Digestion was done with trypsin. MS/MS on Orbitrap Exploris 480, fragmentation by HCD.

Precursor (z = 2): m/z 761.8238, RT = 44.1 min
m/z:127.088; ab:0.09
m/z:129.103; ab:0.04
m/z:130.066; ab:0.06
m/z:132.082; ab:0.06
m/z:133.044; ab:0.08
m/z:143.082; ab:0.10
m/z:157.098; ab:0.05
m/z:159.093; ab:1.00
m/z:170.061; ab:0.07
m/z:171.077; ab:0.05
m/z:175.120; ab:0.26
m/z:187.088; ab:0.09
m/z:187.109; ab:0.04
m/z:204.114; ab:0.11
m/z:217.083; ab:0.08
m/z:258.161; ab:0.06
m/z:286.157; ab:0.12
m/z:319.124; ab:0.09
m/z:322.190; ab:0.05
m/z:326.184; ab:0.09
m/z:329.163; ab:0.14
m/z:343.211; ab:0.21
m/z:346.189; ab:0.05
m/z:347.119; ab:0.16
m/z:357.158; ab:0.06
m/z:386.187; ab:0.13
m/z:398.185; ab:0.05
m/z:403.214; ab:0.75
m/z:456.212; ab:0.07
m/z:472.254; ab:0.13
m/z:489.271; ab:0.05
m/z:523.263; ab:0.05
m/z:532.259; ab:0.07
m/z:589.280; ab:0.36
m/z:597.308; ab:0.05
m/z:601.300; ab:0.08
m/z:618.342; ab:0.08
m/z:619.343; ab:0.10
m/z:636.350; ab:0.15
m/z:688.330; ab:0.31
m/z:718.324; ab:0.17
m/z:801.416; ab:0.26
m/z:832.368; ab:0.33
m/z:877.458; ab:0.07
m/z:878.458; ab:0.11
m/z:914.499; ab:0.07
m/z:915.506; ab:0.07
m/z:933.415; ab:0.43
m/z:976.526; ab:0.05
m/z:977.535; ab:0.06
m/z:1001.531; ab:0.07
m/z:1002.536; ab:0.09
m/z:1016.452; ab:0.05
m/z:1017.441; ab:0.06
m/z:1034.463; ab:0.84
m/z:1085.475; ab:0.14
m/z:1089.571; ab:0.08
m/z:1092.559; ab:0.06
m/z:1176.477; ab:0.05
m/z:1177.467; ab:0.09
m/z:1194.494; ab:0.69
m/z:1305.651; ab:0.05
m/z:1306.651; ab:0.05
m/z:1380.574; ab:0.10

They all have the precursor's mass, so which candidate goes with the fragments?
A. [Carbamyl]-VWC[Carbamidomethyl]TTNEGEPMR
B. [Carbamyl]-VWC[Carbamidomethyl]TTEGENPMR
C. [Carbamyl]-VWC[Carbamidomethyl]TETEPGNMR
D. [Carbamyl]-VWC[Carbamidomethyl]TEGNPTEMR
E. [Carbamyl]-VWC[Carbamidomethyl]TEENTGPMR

A ([Carbamyl]-VWC[Carbamidomethyl]TTNEGEPMR). How many b and y ions does each candidate match? 12 for A, 9 for B, 7 for C, 7 for D and 8 for E.

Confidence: 0.85
Peak labels:
imm C(cam) 133.04
b1 143.08
imm W 159.09
y1 175.12
internal-WC[Carbamidomethyl]-CO 319.12
b2 329.16
internal-WC[Carbamidomethyl] 347.12
y3-NH3 386.19
y3 403.21
y4 532.26
y5 589.28
y6 718.32
y7 832.37
y8 933.42
y9-H2O 1016.45
y9-NH3 1017.44
y9 1034.46
y10-H2O 1176.48
y10-NH3 1177.47
y10 1194.49
y11 1380.57